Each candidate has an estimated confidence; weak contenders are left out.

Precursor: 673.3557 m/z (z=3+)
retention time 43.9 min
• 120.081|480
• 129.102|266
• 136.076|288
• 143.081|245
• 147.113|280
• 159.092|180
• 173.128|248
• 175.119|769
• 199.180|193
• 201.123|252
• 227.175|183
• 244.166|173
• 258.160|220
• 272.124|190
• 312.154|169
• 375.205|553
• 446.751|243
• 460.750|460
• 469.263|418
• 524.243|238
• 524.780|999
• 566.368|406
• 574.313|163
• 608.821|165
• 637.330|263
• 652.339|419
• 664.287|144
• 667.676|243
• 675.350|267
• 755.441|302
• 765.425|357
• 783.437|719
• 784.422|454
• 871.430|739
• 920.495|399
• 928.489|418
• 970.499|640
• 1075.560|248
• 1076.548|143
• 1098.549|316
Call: SLRPESLHQVSFLFSDR
Confidence in the match: 99%
Modifications: none
Elemental formula: C90H140N26O27
Calculated mass: 2017.0381 Da
Mass error: +3.5 ppm
Explained intensity: 59%
Cleavages seen: 8 of 16
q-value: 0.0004
Observed mass: 2017.045 Da
Cleavage: one end was not made by the enzyme
Order not fixed by the main ion series: S1-L2, R3-L7, S11-F12, F14-D16
Peak identities: 120.081 imm(F); 173.128 a2; 175.119 y1; 201.123 b2; 460.750 b8(2+); 524.243 y4; 524.780 b9(2+); 574.313 b10(2+); 608.821 b11-H2O(2+); 637.330 y5; 652.339 b6-H2O; 667.676 precursor-NH3(3+); 755.441 a7; 765.425 b7-H2O; 783.437 b7; 871.430 y7; 920.495 b8; 970.499 y8; 1098.549 y9

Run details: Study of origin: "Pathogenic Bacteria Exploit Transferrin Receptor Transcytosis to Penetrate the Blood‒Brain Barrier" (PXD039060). Sample from Homo sapiens. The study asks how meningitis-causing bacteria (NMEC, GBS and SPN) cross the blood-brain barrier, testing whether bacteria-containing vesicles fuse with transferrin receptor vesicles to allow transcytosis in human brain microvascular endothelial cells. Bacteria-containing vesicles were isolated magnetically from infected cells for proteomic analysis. The sample: strain: HBMEC (human brain microvascular endothelial cells). Digestion was done with trypsin. Tandem mass spectra were obtained on Q Exactive HF by means of HCD fragmentation.